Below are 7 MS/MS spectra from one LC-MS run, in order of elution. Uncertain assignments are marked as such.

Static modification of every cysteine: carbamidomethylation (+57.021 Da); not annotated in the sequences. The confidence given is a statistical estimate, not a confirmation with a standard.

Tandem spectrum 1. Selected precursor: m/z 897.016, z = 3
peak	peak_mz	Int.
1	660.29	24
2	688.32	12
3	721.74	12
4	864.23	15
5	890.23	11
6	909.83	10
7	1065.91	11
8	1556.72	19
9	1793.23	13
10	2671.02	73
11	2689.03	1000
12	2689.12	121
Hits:
1) ES(ph)DHSRSSS(ph)PTAGPSTEGAEGPEEK | 10%
2) ESDHS(ph)RSSS(ph)PTAGPSTEGAEGPEEK | 5%
3) ESDHSRS(ph)SS(ph)PTAGPSTEGAEGPEEK | 5%
4) ESDHSRSS(ph)S(ph)PTAGPSTEGAEGPEEK | 5%
5) other | 75%
Measured neutral mass: 2688.026 Da
Peaks accounted for, taking the likeliest candidate: {"688.32": "y6", "721.74": "b13-NH3^2", "1556.72": "y16", "2689.03": "parent"}

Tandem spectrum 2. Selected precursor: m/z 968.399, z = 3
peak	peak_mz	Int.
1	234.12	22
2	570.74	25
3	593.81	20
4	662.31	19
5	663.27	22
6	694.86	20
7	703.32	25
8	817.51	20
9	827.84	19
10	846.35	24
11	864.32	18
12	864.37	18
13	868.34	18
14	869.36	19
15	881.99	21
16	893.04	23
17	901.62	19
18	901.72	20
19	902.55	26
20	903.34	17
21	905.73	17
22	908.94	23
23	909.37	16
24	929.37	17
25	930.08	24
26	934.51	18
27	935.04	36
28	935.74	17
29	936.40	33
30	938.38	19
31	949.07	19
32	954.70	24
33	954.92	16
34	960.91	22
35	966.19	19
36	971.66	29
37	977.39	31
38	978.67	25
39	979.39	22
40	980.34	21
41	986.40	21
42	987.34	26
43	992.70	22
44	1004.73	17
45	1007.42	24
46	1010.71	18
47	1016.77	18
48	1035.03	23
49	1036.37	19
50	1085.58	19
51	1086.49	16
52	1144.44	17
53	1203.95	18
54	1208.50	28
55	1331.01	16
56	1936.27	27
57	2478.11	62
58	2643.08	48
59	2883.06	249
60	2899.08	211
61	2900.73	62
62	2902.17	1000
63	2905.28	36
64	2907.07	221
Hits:
1) MEIDESNAGSSKEEAGETS(ph)PADESGAPK | 45%
2) MEIDESNAGSSKEEAGET(ph)SPADESGAPK | 10%
3) other | 45%
Measured neutral mass: 2902.175 Da
Peaks accounted for, taking the likeliest candidate: {"663.27": "y13^2", "703.32": "y7", "827.84": "y16^2", "929.37": "b9-H2O", "935.74": "parent-H3PO4^3", "1007.42": "y20^2", "2643.08": "y26"}

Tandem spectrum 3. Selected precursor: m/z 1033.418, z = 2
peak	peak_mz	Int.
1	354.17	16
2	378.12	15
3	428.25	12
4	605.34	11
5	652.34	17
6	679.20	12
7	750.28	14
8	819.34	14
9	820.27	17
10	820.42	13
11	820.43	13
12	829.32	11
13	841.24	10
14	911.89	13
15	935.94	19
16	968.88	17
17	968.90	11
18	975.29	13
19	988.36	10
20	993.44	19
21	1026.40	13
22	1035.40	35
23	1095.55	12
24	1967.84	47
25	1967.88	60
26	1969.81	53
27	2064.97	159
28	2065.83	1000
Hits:
1) RLAAQES(ph)SETEDMS(ph)VPR | 20%
2) RLAAQESS(ph)ETEDMS(ph)VPR | 15%
3) RLAAQES(ph)S(ph)ETEDMSVPR | 10%
4) RLAAQES(ph)SET(ph)EDMSVPR | 5%
5) other | 50%
Measured neutral mass: 2064.821 Da
Peaks accounted for, taking the likeliest candidate: {"652.34": "b6-NH3", "819.34": "b7-NH3", "1035.40": "b9-NH3", "2065.83": "parent"}

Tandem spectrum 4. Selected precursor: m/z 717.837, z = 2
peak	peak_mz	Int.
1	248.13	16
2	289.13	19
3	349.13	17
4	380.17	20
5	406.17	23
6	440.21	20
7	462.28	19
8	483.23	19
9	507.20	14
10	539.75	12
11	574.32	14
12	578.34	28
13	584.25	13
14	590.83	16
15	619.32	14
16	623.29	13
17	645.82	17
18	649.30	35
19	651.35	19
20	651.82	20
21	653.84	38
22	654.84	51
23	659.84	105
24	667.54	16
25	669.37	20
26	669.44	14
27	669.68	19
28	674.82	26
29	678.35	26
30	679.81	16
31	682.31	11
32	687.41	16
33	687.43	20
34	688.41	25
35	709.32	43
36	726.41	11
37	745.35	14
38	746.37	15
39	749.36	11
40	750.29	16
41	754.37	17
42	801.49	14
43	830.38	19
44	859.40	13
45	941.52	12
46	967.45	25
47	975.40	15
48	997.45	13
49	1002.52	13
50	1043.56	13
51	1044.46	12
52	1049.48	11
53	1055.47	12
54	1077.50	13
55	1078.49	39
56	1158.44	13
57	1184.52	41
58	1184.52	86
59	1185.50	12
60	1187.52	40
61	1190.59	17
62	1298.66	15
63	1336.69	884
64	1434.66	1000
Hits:
1) S(ph)SHNELLNAEIK | 65%
2) SS(ph)HNELLNAEIK | 20%
Measured neutral mass: 1433.659 Da
Peaks accounted for, taking the likeliest candidate: {"574.32": "y5", "590.83": "y10^2", "687.41": "y6", "709.32": "parent-NH3^2", "975.40": "b8", "1043.56": "y9", "1077.50": "b10-H3PO4", "1158.44": "b10-NH3", "1190.59": "b11-H3PO4"}

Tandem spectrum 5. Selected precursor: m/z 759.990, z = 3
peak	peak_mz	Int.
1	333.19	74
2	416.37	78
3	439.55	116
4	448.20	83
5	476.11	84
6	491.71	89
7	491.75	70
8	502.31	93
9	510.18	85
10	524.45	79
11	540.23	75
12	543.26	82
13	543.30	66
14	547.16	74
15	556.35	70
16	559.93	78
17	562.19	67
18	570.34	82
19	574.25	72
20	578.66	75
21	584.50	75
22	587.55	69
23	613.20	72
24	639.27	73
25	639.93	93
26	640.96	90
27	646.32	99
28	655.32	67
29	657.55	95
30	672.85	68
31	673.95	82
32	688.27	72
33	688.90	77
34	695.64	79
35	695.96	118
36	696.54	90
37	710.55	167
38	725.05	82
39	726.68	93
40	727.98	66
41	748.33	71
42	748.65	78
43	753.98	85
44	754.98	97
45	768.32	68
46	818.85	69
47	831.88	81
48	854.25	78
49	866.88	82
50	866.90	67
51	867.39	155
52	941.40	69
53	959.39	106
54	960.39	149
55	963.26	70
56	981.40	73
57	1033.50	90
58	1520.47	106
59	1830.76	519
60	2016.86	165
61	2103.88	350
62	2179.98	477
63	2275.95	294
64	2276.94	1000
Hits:
1) SSSVSPSSWKS(ph)PPAS(ph)PESWK | 90%
Formula: C94H142N24O38P2; Bond coverage: 8 of 19; Measured neutral mass: 2276.948 Da
Peaks accounted for: {"333.19": "y2", "448.20": "b5", "562.19": "internal PAS(ph)PE", "574.25": "y10-H3PO4^2", "646.32": "y5", "753.98": "parent-H2O^3", "866.88": "y15-H3PO4^2", "867.39": "y15-H3PO4^2 M+1", "959.39": "y16^2", "981.40": "y8", "1033.50": "b10", "1830.76": "y15", "2016.86": "y17", "2103.88": "y18"}

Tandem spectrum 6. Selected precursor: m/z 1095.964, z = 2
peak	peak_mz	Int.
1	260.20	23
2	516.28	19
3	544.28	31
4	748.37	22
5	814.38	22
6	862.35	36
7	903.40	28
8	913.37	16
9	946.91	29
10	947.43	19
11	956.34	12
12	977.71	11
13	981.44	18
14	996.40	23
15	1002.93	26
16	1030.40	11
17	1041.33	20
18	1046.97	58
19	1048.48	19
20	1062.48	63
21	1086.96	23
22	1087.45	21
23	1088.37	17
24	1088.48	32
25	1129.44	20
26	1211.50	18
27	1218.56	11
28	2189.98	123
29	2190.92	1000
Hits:
1) TVSQQS(ph)FDGVSLDSSGPEDR | 90%
Formula: C86H136N25O40P; Bond coverage: 5 of 19; Measured neutral mass: 2189.913 Da
Peaks accounted for: {"516.28": "a5", "544.28": "b5", "862.35": "y8", "903.40": "y17-H3PO4^2", "946.91": "y18-H3PO4^2", "956.34": "b8-NH3", "1030.40": "b9", "1046.97": "parent-H3PO4^2", "1062.48": "y10", "1086.96": "parent-H2O^2", "1087.45": "parent-NH3^2", "1129.44": "b10", "1218.56": "y12", "2190.92": "parent"}

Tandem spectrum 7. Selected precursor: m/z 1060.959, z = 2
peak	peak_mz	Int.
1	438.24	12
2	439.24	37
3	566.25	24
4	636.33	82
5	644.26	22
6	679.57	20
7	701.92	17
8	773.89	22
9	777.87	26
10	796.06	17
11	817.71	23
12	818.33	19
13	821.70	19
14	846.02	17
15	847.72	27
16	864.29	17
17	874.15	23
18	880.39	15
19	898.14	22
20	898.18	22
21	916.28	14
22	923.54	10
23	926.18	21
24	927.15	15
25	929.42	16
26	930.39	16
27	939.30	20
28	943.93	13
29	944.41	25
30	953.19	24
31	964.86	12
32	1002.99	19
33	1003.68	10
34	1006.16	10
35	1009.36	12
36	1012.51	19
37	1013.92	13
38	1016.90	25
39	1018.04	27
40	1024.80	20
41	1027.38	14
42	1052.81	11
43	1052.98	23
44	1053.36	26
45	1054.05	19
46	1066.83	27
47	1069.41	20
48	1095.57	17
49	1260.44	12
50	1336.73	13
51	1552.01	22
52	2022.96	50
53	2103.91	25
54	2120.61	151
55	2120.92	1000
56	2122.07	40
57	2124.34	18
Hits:
1) SFENS(ph)PGDLGNSSLPTAGYK | 45%
2) SFENSPGDLGNSS(ph)LPTAGYK | 5%
3) S(ph)FENSPGDLGNSSLPTAGYK | 5%
4) other | 45%
Measured neutral mass: 2119.903 Da
Peaks accounted for, taking the likeliest candidate: {"636.33": "y6", "644.26": "b6-H3PO4", "1009.36": "b9-H2O", "1027.38": "b9", "2120.92": "parent"}

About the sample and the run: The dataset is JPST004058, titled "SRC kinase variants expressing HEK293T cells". The sample under study is from Homo sapiens. Proteins were subjected to digestion with trypsin.